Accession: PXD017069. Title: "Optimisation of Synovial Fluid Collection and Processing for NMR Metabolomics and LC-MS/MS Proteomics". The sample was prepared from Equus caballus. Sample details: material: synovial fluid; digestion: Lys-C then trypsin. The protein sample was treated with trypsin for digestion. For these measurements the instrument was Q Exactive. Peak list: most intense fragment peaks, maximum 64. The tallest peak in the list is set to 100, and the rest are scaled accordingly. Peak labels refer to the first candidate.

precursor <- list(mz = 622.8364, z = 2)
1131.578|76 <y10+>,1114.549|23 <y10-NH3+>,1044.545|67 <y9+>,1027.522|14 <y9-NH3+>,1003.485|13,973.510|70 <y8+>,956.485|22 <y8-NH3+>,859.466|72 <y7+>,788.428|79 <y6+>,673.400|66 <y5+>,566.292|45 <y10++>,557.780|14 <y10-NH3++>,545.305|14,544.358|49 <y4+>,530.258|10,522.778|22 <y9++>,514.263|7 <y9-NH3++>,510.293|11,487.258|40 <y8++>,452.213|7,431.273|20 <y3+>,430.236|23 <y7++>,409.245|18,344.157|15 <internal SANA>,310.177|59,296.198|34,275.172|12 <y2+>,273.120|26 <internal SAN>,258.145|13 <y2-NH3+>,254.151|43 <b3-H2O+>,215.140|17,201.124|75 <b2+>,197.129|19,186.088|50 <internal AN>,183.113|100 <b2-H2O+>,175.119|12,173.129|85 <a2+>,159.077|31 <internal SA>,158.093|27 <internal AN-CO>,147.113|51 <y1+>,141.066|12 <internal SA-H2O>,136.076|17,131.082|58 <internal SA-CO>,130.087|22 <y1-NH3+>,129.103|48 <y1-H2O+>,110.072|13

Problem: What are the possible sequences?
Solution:
* ISANADELRQK [99%]

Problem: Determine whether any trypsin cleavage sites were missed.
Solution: 1, located after R9.